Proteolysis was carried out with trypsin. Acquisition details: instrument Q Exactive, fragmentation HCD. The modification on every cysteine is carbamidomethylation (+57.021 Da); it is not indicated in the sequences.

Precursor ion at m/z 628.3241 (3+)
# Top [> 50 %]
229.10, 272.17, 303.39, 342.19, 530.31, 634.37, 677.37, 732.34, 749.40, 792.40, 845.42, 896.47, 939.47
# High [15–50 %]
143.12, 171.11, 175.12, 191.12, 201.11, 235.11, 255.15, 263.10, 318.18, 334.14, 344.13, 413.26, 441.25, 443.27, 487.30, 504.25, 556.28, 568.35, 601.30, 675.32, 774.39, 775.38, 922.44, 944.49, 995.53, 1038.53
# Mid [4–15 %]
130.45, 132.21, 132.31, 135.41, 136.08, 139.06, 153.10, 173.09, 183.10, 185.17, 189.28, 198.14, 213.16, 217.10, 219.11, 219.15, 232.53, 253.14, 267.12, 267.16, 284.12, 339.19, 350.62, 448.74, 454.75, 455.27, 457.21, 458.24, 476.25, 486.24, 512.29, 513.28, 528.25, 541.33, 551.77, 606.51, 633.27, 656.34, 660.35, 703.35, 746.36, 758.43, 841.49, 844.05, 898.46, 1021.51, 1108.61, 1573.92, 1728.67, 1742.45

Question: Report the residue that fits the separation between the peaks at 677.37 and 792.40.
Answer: The peaks are 115.03 apart, matching aspartate (D) with residue mass 115.03.

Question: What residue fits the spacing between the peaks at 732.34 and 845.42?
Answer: Gap of 113.08 observed, consistent with residue mass 113.08 for leucine or isoleucine (L/I).

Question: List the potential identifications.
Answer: VAFADPMLVFDFSK(+43.01)PR, probability 0.90

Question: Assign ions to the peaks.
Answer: 677.37 is y5, 939.47 is y7, 792.40 is y6, 530.31 is y4, 272.17 is y2, 342.19 is int PML, 845.42 is b8, 732.34 is b7, 229.10 is int PM, 263.10 is int FD, 235.11 is int FS, 775.38 is y6-NH3, 441.25 is int PMLV, 171.11 is b2, 443.27 is y3, 143.12 is a2, 334.14 is int FAD, 922.44 is y7-NH3, 774.39 is y6-H2O, 201.11 is int PM-CO, 175.12 is y1, 344.13 is int DPM, 504.25 is b5, 255.15 is y2-NH3, 944.49 is b9, 601.30 is b6, 1038.53 is y8, 318.18 is b3, 191.12 is int AF-CO, 660.35 is y5-NH3, 457.21 is int DPML, 513.28 is y4-NH3, 1021.51 is y8-NH3, 153.10 is b2-H2O, 219.11 is int AF, 512.29 is y4-H2O, 703.35 is int PMLVFD, 217.10 is int FS-H2O, 185.17 is int LV-CO, 339.19 is y5++, 284.12 is int ADP, 476.25 is a5, 486.24 is b5-H2O, 213.16 is int LV

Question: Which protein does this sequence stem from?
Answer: Methyl-coenzyme M reductase subunit alpha (HNP86_000167, A0A7J9NQV7), residues 514 to 529 (not unique: other genes encoding it, 5).